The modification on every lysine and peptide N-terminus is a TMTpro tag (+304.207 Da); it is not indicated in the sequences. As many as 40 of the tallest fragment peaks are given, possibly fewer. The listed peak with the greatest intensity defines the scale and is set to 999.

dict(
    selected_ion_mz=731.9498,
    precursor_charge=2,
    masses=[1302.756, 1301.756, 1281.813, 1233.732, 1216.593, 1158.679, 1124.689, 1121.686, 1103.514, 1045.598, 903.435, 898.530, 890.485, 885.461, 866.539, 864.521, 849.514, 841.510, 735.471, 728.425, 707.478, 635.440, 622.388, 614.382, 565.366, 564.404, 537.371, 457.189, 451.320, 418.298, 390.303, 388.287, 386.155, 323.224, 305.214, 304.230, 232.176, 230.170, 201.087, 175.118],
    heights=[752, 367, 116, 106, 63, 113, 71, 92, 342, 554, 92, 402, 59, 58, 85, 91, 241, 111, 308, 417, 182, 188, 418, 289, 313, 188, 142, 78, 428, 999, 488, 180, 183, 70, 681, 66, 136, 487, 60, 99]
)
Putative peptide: IFGINKY
Match confidence: 0.50
Alternatives: LFGINKY (confidence 0.50)
Leucine and isoleucine cannot be told apart here.
Neutral mass: 1461.885 Da
Fragment assignments for the first candidate: 614.382 y2 | 728.425 y3 | 841.510 y4 | 898.530 y5 | 1045.598 y6 | 418.298 b1 | 565.366 b2 | 622.388 b3 | 735.471 b4 | 849.514 b5 | 1281.813 b6 | 390.303 a1 | 537.371 a2 | 707.478 a4 | 305.214 whole tag

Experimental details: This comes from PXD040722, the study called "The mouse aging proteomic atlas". The biological material was derived from Mus musculus. Sample conditions: strain: C57BL/6J; genotype: wild type; mixed in run: ages 6, 15, 24 and 30 months. The proteins were cleaved with trypsin. Analysis was carried out on Orbitrap Fusion Lumos.